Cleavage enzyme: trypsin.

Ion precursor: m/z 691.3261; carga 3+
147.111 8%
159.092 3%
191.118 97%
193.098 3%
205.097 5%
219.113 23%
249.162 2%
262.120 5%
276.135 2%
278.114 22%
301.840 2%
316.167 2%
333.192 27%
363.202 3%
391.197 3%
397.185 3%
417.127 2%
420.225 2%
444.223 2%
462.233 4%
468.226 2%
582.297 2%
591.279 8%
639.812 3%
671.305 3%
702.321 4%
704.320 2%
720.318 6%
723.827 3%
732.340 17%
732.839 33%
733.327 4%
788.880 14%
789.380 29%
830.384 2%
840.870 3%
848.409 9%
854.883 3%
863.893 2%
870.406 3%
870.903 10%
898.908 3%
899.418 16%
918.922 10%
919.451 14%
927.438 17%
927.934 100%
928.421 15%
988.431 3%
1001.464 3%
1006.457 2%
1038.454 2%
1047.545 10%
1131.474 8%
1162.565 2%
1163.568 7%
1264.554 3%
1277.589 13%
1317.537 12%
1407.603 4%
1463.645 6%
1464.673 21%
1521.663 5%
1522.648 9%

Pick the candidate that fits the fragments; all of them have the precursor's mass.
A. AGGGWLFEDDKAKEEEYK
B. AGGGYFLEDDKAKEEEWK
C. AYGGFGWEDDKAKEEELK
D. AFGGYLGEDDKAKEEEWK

D

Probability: 0.99
Ions assigned: 147.111 y_1, 159.092 W immonium, 191.118 a_2, 205.097 internal FG, 219.113 b_2, 262.120 internal FGG, 276.135 b_3, 278.114 internal GGY, 316.167 y_2-NH3, 333.192 y_2, 391.197 internal GGYL, 417.127 internal GEDD, 444.223 y_3-H2O, 462.233 y_3, 591.279 y_4, 702.321 y_5-H2O, 720.318 y_5, 723.827 y_12-NH3++, 732.340 y_12++, 732.839 b_14-NH3++, 788.880 y_13++, 848.409 y_6, 870.406 b_16++, 898.908 y_15++, 918.922 y_16-NH3++, 919.451 y_7, 927.438 y_16++, 1047.545 y_8, 1162.565 y_9, 1277.589 y_10, 1463.645 y_12, 1464.673 b_14-NH3